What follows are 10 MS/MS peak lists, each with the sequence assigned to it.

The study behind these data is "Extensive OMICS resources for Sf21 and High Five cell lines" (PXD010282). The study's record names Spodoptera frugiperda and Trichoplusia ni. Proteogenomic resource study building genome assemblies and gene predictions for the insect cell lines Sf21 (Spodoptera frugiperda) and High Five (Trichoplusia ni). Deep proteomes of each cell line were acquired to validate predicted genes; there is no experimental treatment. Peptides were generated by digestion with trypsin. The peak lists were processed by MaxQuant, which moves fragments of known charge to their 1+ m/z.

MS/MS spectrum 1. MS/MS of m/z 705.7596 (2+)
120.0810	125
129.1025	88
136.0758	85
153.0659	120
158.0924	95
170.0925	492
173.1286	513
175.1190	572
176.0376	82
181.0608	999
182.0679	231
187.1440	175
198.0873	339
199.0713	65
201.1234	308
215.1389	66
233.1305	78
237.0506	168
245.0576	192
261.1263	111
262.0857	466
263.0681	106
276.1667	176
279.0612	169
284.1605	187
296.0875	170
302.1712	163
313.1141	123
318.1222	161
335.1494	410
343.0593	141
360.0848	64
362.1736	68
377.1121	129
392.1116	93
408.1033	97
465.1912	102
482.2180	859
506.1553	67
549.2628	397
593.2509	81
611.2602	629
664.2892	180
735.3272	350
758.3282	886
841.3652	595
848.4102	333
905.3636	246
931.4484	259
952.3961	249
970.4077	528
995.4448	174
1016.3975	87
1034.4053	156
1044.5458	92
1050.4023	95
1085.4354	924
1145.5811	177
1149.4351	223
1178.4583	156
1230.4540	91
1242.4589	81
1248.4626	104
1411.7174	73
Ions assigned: [(175.1190, "y1"), (335.1494, "y2"), (482.2180, "y3"), (611.2602, "y4"), (758.3282, "y5"), (905.3636, "y6"), (1034.4053, "y7"), (1149.4351, "y8"), (262.0857, "b2"), (377.1121, "b3"), (506.1553, "b4"), (158.0924, "y1-17"), (318.1222, "y2-17"), (465.1912, "y3-17"), (593.2509, "y4-18"), (841.3652, "y6-64"), (970.4077, "y7-64"), (1016.3975, "y7-18"), (1085.4354, "y8-64"), (198.0873, "b2-64"), (245.0576, "b2-17"), (313.1141, "b3-64"), (360.0848, "b3-17"), (392.1116, "internal M[Oxidation]DE"), (120.0810, "F immonium")]
Proposed sequence: NM[Oxidation]DEM[Oxidation]FEFC[Carbamidomethyl]R
Probability correct: 99%
Chemical formula: C57H83N15O21S3
Calculated mass: 1409.5050 Da

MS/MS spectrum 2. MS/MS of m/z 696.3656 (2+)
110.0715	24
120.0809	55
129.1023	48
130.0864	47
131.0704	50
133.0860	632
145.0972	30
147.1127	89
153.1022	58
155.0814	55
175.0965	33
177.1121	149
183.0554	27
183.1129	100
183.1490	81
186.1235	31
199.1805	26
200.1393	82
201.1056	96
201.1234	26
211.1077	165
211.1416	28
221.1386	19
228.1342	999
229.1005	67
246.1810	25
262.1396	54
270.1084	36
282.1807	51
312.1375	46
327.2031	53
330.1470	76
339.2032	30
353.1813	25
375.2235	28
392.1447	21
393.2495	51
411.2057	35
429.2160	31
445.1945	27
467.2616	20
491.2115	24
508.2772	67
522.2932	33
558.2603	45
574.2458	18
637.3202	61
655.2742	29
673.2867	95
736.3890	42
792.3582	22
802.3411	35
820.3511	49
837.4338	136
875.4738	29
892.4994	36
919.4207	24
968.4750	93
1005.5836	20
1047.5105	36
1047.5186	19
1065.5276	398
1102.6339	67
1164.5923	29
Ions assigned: [(147.1127, "y1"), (246.1810, "y2"), (393.2495, "y3"), (508.2772, "y4"), (637.3202, "y5"), (736.3890, "y6"), (837.4338, "y7"), (968.4750, "y8"), (1065.5276, "y9"), (1164.5923, "y10"), (228.1342, "b2"), (327.2031, "b3"), (129.1023, "y1-18"), (130.0864, "y1-17"), (1047.5186, "y9-18"), (211.1077, "b2-17"), (200.1393, "a2"), (183.1129, "internal TV-18"), (201.1056, "internal PM-28"), (201.1234, "internal TV"), (229.1005, "internal PM"), (312.1375, "internal PMT-18"), (330.1470, "internal PMT"), (392.1447, "internal EDF"), (429.2160, "internal VPMT"), (445.1945, "internal TVED"), (491.2115, "internal VEDF"), (558.2603, "internal PMTVE"), (673.2867, "internal PMTVED"), (120.0809, "F immonium")]
Proposed sequence: LNVPMTVEDFVK
Probability correct: 99%
Chemical formula: C63H102N14O19S
Calculated mass: 1390.7166 Da

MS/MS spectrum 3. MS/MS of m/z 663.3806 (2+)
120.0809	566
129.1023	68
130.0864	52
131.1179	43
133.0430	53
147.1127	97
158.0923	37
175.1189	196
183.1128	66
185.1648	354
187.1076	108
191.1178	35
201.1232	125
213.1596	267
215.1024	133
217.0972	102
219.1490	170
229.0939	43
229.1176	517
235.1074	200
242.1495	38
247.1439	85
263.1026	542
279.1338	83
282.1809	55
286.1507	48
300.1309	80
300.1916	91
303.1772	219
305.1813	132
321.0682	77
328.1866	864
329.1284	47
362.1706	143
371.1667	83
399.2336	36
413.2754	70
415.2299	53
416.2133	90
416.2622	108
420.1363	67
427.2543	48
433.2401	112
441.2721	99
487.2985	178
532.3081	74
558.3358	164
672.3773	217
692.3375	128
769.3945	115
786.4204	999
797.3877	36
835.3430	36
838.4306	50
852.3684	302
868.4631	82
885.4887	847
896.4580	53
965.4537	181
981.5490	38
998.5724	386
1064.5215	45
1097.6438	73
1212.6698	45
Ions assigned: [(175.1189, "y1"), (303.1772, "y3"), (416.2622, "y4"), (487.2985, "y5"), (558.3358, "y6"), (672.3773, "y7"), (786.4204, "y8"), (885.4887, "y9"), (998.5724, "y10"), (1097.6438, "y11"), (1212.6698, "y12"), (229.1176, "b2"), (328.1866, "b3"), (441.2721, "b4"), (158.0923, "y1-17"), (286.1507, "y3-17"), (399.2336, "y4-17"), (769.3945, "y8-17"), (868.4631, "y9-17"), (981.5490, "y10-17"), (201.1232, "a2"), (300.1916, "a3"), (413.2754, "a4"), (185.1648, "internal VL-28"), (187.1076, "internal DV-28"), (213.1596, "internal VL"), (215.1024, "internal DV"), (229.0939, "internal NN"), (242.1495, "internal AIG"), (300.1309, "internal NNA"), (371.1667, "internal NNAA"), (427.2543, "internal DVLV")]
Proposed sequence: LDVLVNNAAIGAR
Probability correct: 99%
Chemical formula: C57H100N18O18
Calculated mass: 1324.7463 Da

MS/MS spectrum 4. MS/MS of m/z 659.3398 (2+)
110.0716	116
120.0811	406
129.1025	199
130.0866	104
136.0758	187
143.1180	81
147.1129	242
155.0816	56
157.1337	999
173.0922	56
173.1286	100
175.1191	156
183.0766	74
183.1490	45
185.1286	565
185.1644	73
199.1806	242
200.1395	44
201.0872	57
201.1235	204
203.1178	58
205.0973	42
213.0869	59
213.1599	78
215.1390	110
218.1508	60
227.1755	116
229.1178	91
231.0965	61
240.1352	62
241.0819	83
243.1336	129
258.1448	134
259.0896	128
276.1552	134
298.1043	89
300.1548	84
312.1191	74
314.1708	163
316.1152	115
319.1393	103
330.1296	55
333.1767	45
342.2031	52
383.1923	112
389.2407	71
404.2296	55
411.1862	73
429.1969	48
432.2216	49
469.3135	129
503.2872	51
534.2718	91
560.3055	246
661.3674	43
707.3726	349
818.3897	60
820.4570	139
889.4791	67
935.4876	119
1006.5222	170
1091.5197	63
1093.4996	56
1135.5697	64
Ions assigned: [(147.1129, "y1"), (218.1508, "y2"), (534.2718, "y5"), (889.4791, "y8"), (259.0896, "b2"), (330.1296, "b3"), (429.1969, "b4"), (129.1025, "y1-18"), (130.0866, "y1-17"), (200.1395, "y2-18"), (201.1235, "y2-17"), (241.0819, "b2-18"), (312.1191, "b3-18"), (411.1862, "b4-18"), (231.0965, "a2")]
Proposed sequence: EEAVEIIMNAAK
Probability correct: 99%
Chemical formula: C56H96N14O20S
Calculated mass: 1316.6646 Da

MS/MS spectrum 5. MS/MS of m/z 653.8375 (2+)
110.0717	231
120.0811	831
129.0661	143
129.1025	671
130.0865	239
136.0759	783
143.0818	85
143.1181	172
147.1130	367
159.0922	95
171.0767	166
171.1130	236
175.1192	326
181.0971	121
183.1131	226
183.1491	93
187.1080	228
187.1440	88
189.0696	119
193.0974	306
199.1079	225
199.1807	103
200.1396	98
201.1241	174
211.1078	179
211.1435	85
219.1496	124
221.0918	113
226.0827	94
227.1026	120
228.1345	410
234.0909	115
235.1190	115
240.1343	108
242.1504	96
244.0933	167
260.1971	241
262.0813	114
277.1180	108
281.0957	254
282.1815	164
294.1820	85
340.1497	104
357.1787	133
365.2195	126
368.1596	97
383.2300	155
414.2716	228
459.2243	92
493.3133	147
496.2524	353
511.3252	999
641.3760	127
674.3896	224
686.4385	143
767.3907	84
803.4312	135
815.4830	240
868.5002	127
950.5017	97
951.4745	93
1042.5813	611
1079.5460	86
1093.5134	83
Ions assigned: [(147.1130, "y1"), (260.1971, "y2"), (414.2716, "y4"), (511.3252, "y5"), (674.3896, "y6"), (803.4312, "y7"), (950.5017, "y8"), (1079.5460, "y9"), (228.1345, "b2"), (357.1787, "b3"), (129.1025, "y1-18"), (130.0865, "y1-17"), (211.1078, "b2-17"), (340.1497, "b3-17"), (200.1396, "a2"), (365.2195, "internal PPGL"), (120.0811, "F immonium"), (136.0759, "Y immonium")]
Proposed sequence: LNEFEYPPGLK
Probability correct: 99%
Chemical formula: C62H91N13O18
Calculated mass: 1305.6605 Da

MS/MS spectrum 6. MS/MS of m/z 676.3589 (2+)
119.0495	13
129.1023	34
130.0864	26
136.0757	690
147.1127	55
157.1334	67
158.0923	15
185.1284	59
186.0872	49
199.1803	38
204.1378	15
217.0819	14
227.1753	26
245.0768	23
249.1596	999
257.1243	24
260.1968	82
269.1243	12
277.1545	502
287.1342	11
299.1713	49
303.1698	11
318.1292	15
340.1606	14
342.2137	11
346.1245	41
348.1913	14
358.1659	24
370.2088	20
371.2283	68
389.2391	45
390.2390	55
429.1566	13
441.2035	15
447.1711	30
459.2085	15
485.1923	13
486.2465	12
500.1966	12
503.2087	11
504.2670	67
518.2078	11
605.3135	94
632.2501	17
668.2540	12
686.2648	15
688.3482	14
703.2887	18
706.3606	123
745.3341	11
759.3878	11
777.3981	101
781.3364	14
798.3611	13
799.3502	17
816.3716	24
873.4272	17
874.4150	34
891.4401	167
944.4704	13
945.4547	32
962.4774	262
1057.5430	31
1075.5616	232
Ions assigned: [(147.1127, "y1"), (260.1968, "y2"), (389.2391, "y3"), (504.2670, "y4"), (605.3135, "y5"), (706.3606, "y6"), (777.3981, "y7"), (891.4401, "y8"), (962.4774, "y9"), (1075.5616, "y10"), (277.1545, "b2"), (390.2390, "b3"), (129.1023, "y1-18"), (130.0864, "y1-17"), (371.2283, "y3-18"), (688.3482, "y6-18"), (759.3878, "y7-18"), (873.4272, "y8-18"), (874.4150, "y8-17"), (944.4704, "y9-18"), (1057.5430, "y10-18"), (249.1596, "a2"), (157.1334, "internal IA-28"), (158.0923, "internal AN-28"), (185.1284, "internal IA"), (186.0872, "internal AN"), (199.1803, "internal II-28"), (217.0819, "internal TD"), (227.1753, "internal II"), (245.0768, "internal DE"), (257.1243, "internal ANA"), (269.1243, "internal NAT-18"), (287.1342, "internal NAT"), (299.1713, "internal IAN"), (318.1292, "internal TTD"), (346.1245, "internal TDE"), (370.2088, "internal IANA"), (447.1711, "internal TTDE"), (459.2085, "internal TDEL"), (136.0757, "Y immonium")]
Proposed sequence: YIIANATTDELK
Probability correct: 99%
Chemical formula: C60H98N14O21
Calculated mass: 1350.7031 Da

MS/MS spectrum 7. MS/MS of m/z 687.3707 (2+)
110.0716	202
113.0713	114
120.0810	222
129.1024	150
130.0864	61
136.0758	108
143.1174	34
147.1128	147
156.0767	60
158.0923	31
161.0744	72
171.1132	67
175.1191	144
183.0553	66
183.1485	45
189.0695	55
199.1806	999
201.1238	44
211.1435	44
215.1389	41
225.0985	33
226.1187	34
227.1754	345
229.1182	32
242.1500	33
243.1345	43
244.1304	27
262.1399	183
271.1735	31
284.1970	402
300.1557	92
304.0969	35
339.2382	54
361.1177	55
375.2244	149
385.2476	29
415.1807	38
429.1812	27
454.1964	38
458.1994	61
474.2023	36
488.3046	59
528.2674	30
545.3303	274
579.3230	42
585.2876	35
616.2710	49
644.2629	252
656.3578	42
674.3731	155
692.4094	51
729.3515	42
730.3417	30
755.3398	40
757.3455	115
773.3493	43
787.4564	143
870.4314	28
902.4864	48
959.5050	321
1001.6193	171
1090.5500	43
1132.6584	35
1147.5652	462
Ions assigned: [(147.1128, "y1"), (262.1399, "y2"), (375.2244, "y3"), (488.3046, "y4"), (545.3303, "y5"), (674.3731, "y6"), (787.4564, "y7"), (902.4864, "y8"), (959.5050, "y9"), (1090.5500, "y10"), (1147.5652, "y11"), (227.1754, "b2"), (284.1970, "b3"), (129.1024, "y1-18"), (130.0864, "y1-17"), (244.1304, "y2-18"), (656.3578, "y6-18"), (199.1806, "a2"), (143.1174, "internal LG-28"), (161.0744, "internal GM-28"), (171.1132, "internal LG"), (189.0695, "internal GM"), (201.1238, "internal DI-28"), (215.1389, "internal IE-28"), (229.1182, "internal DI"), (243.1345, "internal IE"), (300.1557, "internal IEG"), (304.0969, "internal MGD"), (361.1177, "internal GMGD"), (415.1807, "internal GDIE")]
Proposed sequence: LLGMGDIEGLLDK
Probability correct: 99%
Chemical formula: C60H104N14O20S
Calculated mass: 1372.7272 Da

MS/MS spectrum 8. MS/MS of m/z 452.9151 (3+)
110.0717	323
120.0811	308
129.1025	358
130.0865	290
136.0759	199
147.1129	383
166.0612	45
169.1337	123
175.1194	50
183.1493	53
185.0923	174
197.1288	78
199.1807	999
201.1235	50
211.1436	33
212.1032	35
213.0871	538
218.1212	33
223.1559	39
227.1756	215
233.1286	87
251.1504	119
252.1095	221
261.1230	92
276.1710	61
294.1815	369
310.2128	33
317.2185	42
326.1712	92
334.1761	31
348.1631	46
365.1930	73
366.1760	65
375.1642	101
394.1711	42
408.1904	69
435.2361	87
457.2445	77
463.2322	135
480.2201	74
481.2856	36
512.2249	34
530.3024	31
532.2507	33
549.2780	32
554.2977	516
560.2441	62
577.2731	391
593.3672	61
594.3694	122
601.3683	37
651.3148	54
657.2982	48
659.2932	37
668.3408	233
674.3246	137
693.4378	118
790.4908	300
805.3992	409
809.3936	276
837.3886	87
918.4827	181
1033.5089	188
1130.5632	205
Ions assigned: [(147.1129, "y1"), (294.1815, "y2"), (457.2445, "y3"), (554.2977, "y4"), (668.3408, "y5"), (805.3992, "y6"), (918.4827, "y7"), (1033.5089, "y8"), (1130.5632, "y9"), (227.1756, "b2"), (129.1025, "y1-18"), (130.0865, "y1-17"), (276.1710, "y2-18"), (651.3148, "y5-17"), (199.1807, "a2"), (183.1493, "internal LP-28"), (185.0923, "internal PD-28"), (211.1436, "internal LP"), (212.1032, "internal NP"), (213.0871, "internal PD"), (223.1559, "internal IH-28"), (233.1286, "internal PY-28"), (251.1504, "internal IH"), (252.1095, "internal HN"), (261.1230, "internal PY"), (326.1712, "internal LPD"), (365.1930, "internal IHN"), (366.1760, "internal DIH"), (375.1642, "internal NPY"), (408.1904, "internal PYF"), (463.2322, "internal PDIH"), (480.2201, "internal DIHN"), (512.2249, "internal HNPY"), (577.2731, "internal PDIHN"), (674.3246, "internal PDIHNP"), (110.0717, "H immonium"), (120.0811, "F immonium"), (136.0759, "Y immonium")]
Proposed sequence: ILPDIHNPYFK
Probability correct: 99%
Chemical formula: C66H97N15O16
Calculated mass: 1355.7238 Da

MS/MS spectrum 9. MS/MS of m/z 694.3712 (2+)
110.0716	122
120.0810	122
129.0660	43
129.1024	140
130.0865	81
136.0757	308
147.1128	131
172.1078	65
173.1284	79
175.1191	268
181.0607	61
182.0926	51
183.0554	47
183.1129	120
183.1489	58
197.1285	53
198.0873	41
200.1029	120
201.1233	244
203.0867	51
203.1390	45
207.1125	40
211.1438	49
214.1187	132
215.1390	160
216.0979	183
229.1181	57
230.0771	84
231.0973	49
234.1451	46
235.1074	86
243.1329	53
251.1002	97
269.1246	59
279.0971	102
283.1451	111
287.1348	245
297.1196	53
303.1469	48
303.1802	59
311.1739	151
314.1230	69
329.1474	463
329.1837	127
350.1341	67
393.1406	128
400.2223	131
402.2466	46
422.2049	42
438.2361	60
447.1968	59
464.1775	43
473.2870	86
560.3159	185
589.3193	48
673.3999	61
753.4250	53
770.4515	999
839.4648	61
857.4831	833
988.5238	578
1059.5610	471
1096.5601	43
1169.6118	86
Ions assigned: [(175.1191, "y1"), (303.1802, "y2"), (402.2466, "y3"), (473.2870, "y4"), (560.3159, "y5"), (673.3999, "y6"), (770.4515, "y7"), (857.4831, "y8"), (988.5238, "y9"), (1059.5610, "y10"), (201.1233, "b2"), (329.1837, "b3"), (400.2223, "b4"), (753.4250, "y7-17"), (839.4648, "y8-18"), (1169.6118, "y11-18"), (183.1129, "b2-18"), (311.1739, "b3-18"), (173.1284, "a2"), (172.1078, "internal QA-28"), (183.1489, "internal PI-28"), (198.0873, "internal SQ-18"), (200.1029, "internal QA"), (203.0867, "internal AM"), (211.1438, "internal PI"), (216.0979, "internal SQ"), (269.1246, "internal SQA-18"), (287.1348, "internal SQA")]
Proposed sequence: LSQAMSPISAVQR
Probability correct: 99%
Chemical formula: C58H102N18O19S
Calculated mass: 1386.7289 Da

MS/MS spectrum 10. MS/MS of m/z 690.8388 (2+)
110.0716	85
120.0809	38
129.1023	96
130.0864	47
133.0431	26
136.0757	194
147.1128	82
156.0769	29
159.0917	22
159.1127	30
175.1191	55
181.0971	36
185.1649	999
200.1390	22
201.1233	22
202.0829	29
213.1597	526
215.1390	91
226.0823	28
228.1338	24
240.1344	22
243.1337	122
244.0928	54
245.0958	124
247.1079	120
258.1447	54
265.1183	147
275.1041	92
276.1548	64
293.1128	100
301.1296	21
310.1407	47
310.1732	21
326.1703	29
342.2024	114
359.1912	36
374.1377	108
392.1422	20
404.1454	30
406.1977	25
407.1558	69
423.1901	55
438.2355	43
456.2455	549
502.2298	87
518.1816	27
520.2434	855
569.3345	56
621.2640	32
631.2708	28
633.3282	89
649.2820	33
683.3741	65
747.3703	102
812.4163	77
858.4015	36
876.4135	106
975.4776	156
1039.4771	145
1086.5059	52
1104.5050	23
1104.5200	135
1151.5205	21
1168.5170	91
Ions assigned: [(147.1128, "y1"), (276.1548, "y2"), (423.1901, "y3"), (520.2434, "y4"), (633.3282, "y5"), (747.3703, "y6"), (876.4135, "y7"), (1039.4771, "y8"), (1168.5170, "y9"), (213.1597, "b2"), (342.2024, "b3"), (129.1023, "y1-18"), (130.0864, "y1-17"), (258.1447, "y2-18"), (359.1912, "y3-64"), (456.2455, "y4-64"), (502.2298, "y4-18"), (683.3741, "y6-64"), (812.4163, "y7-64"), (858.4015, "y7-18"), (975.4776, "y8-64"), (1104.5200, "y9-64"), (185.1649, "a2"), (200.1390, "internal NL-28"), (215.1390, "internal LE-28"), (226.0823, "internal EN-18"), (228.1338, "internal NL"), (243.1337, "internal LE"), (244.0928, "internal EN"), (245.0958, "internal PM[Oxidation]"), (265.1183, "internal EY-28"), (275.1041, "internal EY-18"), (293.1128, "internal EY"), (374.1377, "internal PM[Oxidation]E"), (406.1977, "internal LEY"), (407.1558, "internal YEN"), (136.0757, "Y immonium")]
Proposed sequence: VLEYENLPM[Oxidation]EK
Probability correct: 99%
Chemical formula: C61H97N13O21S
Calculated mass: 1379.6643 Da